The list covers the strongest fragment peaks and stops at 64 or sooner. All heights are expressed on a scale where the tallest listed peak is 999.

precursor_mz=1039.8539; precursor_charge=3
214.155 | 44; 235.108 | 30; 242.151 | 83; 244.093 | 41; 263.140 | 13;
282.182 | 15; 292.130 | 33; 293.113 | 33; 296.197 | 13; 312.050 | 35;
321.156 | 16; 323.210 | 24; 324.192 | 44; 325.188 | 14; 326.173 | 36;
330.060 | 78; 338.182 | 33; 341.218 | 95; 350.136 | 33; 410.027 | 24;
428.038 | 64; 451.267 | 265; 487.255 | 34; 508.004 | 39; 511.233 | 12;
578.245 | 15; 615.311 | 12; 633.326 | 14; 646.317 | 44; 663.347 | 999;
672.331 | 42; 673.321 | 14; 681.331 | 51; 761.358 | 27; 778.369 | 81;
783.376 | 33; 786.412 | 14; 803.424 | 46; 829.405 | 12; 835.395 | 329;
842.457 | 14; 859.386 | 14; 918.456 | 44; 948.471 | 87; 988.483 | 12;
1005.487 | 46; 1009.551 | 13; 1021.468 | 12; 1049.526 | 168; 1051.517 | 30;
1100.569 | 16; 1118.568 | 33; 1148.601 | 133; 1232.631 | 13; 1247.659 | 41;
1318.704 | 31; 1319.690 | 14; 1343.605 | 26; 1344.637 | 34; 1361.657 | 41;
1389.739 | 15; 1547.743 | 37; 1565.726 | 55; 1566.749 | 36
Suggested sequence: QLVYEGLDSLNEFGYAAVVTLGDPDLYR
Match confidence: 0.99
Chemical formula: C142H213N33O46 | Calculated monoisotopic mass: 3116.5342 Da | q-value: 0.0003 | Neutral mass: 3116.540 Da
Assigned peaks: a2 214.155 | YA internal 235.108 | b2 242.151 | NE internal 244.093 | VY internal 263.140 | GYA internal 292.130 | YE internal 293.113 | y2-17 321.156 | b3-18 323.210 | b3-17 324.192 | PDL internal 326.173 | y2 338.182 | b3 341.218 | YEG internal 350.136 | y3 451.267 | b4-17 487.255 | b5-18 615.311 | b5 633.326 | y5-17 646.317 | y5 663.347 | b6-18 672.331 | b6-17 673.321 | y6 778.369 | b7-17 786.412 | b7 803.424 | y7 835.395 | b8 918.456 | y8 948.471 | b9 1005.487 | y9 1049.526 | b10 1118.568 | y10 1148.601 | b11 1232.631 | y11 1247.659 | y12 1318.704 | b12-17 1344.637 | b12 1361.657 | y13 1389.739 | b14-18 1547.743

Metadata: Sample species: Klebsiella pneumoniae. The sample: extract: phosphopeptide enrichment. Cleaved with trypsin. The mass spectrometer was TripleTOF 5600.